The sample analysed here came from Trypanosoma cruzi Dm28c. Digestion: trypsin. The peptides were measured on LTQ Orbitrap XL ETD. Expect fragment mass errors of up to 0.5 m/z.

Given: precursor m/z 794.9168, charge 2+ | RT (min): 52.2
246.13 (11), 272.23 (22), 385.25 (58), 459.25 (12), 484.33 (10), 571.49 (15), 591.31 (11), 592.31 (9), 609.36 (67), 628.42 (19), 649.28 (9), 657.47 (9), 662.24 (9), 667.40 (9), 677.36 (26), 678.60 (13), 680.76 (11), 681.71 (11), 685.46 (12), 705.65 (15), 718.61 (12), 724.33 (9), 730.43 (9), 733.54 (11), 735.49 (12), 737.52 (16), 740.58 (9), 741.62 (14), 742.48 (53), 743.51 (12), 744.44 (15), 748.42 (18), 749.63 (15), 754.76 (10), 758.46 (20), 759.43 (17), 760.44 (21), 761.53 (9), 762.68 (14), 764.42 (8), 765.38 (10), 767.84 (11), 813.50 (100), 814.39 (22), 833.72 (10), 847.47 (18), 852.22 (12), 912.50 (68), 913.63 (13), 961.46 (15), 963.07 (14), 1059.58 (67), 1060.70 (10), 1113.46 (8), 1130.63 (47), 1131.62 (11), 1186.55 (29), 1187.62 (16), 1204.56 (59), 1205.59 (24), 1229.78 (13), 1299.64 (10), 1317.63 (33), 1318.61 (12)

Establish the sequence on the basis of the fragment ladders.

Precursor m/z 794.9168, charge 2+, neutral mass 1587.819 Da.

The y ions, taken from the C-terminus, build up from water plus a proton (19.018):
y2 272.23: +253.21 = possibly P + R
y3 385.25: +113.02 = L/I
y4 484.33: +99.08 = V
y5 571.49: +87.16 = S
y6 628.42: +56.93 = G
y7 742.48: +114.06 = N
y8 813.50: +71.02 = A
y9 912.50: +99.00 = V
y10 1059.58: +147.08 = F
y11 1130.63: +71.05 = A
y12 1229.78: +99.15 = V
MH+ - last y ion: 359.05 = a gap (residues unknown)

For the b series, read from the N-terminus and start from a proton (1.007):
b ion 459.25: +458.24 = a gap (residues unknown)
b ion 677.36: +218.11 = possibly A + F, or A + M(+15.99), or M + S
b ion 847.47: +170.11 = possibly A + V, or G + L/I
b ion 961.46: +113.99 = N
b ion 1204.56: +243.10 = possibly D + K/Q, or E + N, or G + W, or R + S
b ion 1317.63: +113.07 = L/I
Gap between the last b ion and the whole peptide (MH+, less water): 253.19 = possibly P + R

Putting the steps together: (359.05 Da)VAFVANGSVL(253.21 Da). This is not a full sequence. Each L may be isoleucine.

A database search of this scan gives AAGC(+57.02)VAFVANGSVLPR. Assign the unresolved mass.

359.05 Da is AAGC(+57.02), whose residues add up to 359.126.
253.21 Da is PR, whose residues add up to 253.154.
Its calculated mass is 1587.819 Da, and the precursor gives 1587.819.

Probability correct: 99%
Identified fragments:
- 272.23: y2
- 385.25: y3
- 459.25: b5
- 484.33: y4
- 571.49: y5
- 628.42: y6
- 649.28: a7
- 677.36: b7
- 742.48: y7
- 743.51: y7 13C
- 748.42: a8
- 758.46: b8-H2O
- 813.50: y8
- 814.39: y8 13C
- 847.47: b9
- 912.50: y9
- 913.63: y9 13C
- 961.46: b10
- 1059.58: y10
- 1060.70: y10 13C
- 1130.63: y11
- 1131.62: y11 13C
- 1186.55: b13-H2O
- 1187.62: b13-H2O 13C
- 1204.56: b13
- 1205.59: b13 13C
- 1229.78: y12
- 1299.64: b14-H2O
- 1317.63: b14
- 1318.61: b14 13C